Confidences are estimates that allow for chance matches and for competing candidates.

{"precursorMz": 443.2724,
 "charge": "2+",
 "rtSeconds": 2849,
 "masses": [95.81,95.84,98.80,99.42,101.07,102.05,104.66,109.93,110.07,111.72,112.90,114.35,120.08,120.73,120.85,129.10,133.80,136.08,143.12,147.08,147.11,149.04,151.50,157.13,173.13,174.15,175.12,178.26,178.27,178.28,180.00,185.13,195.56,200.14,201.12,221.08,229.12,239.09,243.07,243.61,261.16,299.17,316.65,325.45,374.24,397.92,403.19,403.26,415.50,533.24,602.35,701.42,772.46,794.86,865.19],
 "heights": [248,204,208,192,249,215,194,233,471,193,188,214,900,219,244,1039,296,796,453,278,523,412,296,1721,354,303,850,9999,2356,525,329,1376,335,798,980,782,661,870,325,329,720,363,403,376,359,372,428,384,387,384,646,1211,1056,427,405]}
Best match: LAVDILNK
Match confidence: 0.99
Mods: none
Elemental formula: C40H72N10O12
Monoisotopic mass: 884.5331 Da
Error: -3.2 ppm
Bonds covered: 6 of 7
From protein: Interferon-induced, double-stranded RNA-activated protein kinase (EIF2AK2, A0A096NH56)
Precursor neutral mass: 884.530 Da
Explained peaks: 129.10: y1-H2O, 147.11: y1, 157.13: a2, 185.13: b2, 261.16: y2, 374.24: y3, 602.35: y5, 701.42: y6, 772.46: y7

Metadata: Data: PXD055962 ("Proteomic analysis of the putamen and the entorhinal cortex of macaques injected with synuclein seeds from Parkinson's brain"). Experimental condition: organism: Papio (baboon). The sample was digested using trypsin. Data were collected with HCD fragmentation on Orbitrap Fusion Lumos.